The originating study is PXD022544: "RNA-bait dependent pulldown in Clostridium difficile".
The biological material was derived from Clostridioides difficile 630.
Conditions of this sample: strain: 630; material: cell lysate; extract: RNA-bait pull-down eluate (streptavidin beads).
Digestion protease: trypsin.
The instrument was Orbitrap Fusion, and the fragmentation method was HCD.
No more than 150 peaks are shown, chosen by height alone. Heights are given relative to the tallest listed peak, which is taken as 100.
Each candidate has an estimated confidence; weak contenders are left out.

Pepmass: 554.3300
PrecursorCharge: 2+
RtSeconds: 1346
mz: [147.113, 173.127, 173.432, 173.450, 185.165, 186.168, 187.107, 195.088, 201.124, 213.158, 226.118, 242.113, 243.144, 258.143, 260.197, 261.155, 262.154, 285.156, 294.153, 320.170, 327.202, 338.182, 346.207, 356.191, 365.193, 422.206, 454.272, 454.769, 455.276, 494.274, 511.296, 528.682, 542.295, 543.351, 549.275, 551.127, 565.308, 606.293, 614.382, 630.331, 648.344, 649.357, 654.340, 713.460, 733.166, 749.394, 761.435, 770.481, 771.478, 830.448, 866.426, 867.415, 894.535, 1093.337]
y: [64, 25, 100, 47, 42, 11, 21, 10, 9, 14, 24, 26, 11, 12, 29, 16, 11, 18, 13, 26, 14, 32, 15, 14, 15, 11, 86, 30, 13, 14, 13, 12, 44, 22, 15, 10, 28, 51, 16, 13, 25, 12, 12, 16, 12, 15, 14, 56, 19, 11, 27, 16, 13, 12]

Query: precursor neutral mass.
Neutral mass: 1106.645 Da; formula: (m/z − 1.00728) × 2.

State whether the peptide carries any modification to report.
Modifications to report: none.

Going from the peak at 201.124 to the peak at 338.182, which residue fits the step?
Peak-to-peak difference 137.058; matches histidine (H), residue mass 137.059.

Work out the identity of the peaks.
- y1+, 147.113
- y2+, 260.197
- y5+, 543.351
- y6+, 614.382
- y7+, 713.460
- y8+, 770.481
- y9++, 454.272
- b2+, 201.124
- b3+, 338.182
- b5+, 494.274
- b6+, 565.308
- b8+, 749.394
- b3-H2O+, 320.170
- b9-H2O+, 830.448
- a2+, 173.127
- HGVA internal, 365.193
- y9++ M+1, 454.769
- y8+ M+1, 771.478

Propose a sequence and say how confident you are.
SIHGVAPSVIK
Assignment confidence: 99%

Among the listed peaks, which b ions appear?
b2, b3, b5, b6 and b8.

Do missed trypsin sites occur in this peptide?
None.

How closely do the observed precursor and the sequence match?
The error is +0.6 ppm, given a calculated m/z of 554.3297.

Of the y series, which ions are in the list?
y1, y2, y5, y6, y7, y8 and y9.